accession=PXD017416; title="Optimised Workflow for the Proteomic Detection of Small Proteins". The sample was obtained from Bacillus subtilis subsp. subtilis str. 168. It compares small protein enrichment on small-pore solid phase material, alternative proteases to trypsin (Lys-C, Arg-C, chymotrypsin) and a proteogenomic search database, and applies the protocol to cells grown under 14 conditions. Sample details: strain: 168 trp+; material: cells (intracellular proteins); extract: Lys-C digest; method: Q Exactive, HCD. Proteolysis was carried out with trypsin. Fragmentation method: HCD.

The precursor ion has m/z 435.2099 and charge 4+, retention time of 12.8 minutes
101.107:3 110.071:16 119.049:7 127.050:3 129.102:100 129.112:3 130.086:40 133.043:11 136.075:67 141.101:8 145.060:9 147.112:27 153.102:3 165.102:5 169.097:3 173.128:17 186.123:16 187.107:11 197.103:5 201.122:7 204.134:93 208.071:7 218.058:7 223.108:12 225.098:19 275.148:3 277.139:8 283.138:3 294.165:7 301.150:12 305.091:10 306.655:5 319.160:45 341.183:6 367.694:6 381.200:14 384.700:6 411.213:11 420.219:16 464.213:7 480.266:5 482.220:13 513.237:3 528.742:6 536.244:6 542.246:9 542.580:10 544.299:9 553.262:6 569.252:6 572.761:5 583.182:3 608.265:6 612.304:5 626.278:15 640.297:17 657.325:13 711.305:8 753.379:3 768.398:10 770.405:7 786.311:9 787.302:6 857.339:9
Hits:
  LSHRVC[Carbamidomethyl]KAC[Carbamidomethyl]GSYN[Deamidated]GK [99%]
Modifications: carbamidomethylation on C6, carbamidomethylation on C9 and deamidation on N13 | Theoretical neutral mass: 1736.8087 Da | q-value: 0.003 | From protein: Large ribosomal subunit protein bL32 (rpmF, O34687) | Protein positions: 38-52
Assignments:
101.107 3 immonium K
110.071 16 immonium H
119.049 7 none
127.050 3 GS-H2O internal
129.102 100 y1-H2O+
129.112 3 immonium R
130.086 40 y1-NH3+
133.043 11 immonium C(cam)
136.075 67 immonium Y
141.101 8 none
145.060 9 GS internal
147.112 27 y1+
153.102 3 none
165.102 5 none
169.097 3 none
173.128 17 a2+
186.123 16 y2-H2O+
187.107 11 y2-NH3+
197.103 5 SH-CO internal
201.122 7 b2+
204.134 93 y2+
208.071 7 none
218.058 7 C[Carbamidomethyl]G internal
223.108 12 none
225.098 19 SH internal
275.148 3 none
277.139 8 none
283.138 3 none
294.165 7 HR internal
301.150 12 y3-H2O+
305.091 10 C[Carbamidomethyl]GS internal
306.655 5 none
319.160 45 y3+
341.183 6 none
367.694 6 none
381.200 14 SHR internal
384.700 6 none
411.213 11 none
420.219 16 none
464.213 7 y4-H2O+
480.266 5 SHRV internal
482.220 13 y4+
513.237 3 y13+++
528.742 6 none
536.244 6 none
542.246 9 y14+++
542.580 10 y14+++ isotope
544.299 9 RVC[Carbamidomethyl]K internal
553.262 6 HRVC[Carbamidomethyl] internal
569.252 6 y5+
572.761 5 none
583.182 3 none
608.265 6 y6-H2O+
612.304 5 none
626.278 15 y6+
640.297 17 none
657.325 13 none
711.305 8 none
753.379 3 b6+
768.398 10 none
770.405 7 none
786.311 9 y7+
787.302 6 none
857.339 9 y8+